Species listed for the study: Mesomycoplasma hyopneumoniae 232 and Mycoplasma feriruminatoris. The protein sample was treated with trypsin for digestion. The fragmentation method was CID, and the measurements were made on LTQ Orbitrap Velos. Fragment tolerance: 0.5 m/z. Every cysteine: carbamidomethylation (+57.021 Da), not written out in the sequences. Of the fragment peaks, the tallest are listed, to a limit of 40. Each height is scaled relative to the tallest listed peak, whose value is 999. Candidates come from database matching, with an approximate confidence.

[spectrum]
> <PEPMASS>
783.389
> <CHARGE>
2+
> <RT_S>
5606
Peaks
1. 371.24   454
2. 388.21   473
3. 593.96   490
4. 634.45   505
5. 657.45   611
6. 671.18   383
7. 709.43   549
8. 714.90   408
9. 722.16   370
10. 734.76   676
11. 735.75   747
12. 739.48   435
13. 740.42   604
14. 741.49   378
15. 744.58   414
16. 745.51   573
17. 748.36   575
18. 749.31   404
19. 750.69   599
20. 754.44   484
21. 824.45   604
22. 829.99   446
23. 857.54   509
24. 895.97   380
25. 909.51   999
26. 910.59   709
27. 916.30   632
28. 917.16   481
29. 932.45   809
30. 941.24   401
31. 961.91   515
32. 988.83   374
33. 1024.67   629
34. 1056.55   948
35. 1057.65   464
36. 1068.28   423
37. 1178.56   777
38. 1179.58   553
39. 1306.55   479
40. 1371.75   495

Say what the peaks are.
388.21,y3
634.45,y5
657.45,b6
909.51,y7
910.59,y7 M+1
932.45,b8
1056.55,y8
1057.65,y8 M+1
1178.56,b10
1179.58,b10 M+1
1306.55,b11
1371.75,y11

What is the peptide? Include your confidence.
PPDSLFFQMDQIK - firm

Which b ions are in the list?
b6, b8, b10 and b11.

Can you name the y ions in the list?
y3, y5, y7, y8 and y11.